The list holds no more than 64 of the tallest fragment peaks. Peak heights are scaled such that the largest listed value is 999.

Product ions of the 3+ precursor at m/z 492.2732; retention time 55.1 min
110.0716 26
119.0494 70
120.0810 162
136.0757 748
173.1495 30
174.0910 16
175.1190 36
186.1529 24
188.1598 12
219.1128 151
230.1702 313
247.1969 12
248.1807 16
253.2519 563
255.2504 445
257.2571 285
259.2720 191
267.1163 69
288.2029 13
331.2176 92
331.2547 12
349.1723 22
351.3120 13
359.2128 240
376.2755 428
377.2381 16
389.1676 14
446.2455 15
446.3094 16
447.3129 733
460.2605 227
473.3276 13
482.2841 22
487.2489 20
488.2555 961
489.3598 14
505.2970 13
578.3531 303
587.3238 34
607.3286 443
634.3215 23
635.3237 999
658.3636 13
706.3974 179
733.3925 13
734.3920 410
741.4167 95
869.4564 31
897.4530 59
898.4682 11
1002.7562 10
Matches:
1) (tmt)-EEFVYMAK(tmt) - firm, 99%
Bond coverage: 7 of 7
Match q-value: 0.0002
Observed mass: 1473.798 Da
Order taken from the database: none
Identified fragments: [(120.0810, "imm. F"), (136.0757, "imm. Y"), (230.1702, "tag ion"), (331.2176, "a_1"), (359.2128, "b_1"), (376.2755, "y_1"), (447.3129, "y_2"), (460.2605, "a_2"), (488.2555, "b_2"), (578.3531, "y_3"), (607.3286, "a_3"), (635.3237, "b_3"), (706.3974, "a_4"), (734.3920, "b_4"), (741.4167, "y_4"), (869.4564, "a_5"), (897.4530, "b_5")]

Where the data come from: The biological material was derived from Lathyrus oleraceus subsp. oleraceus. Experimental condition: material: seed protein isolate. The proteins had been digested by trypsin. MS used: Q Exactive.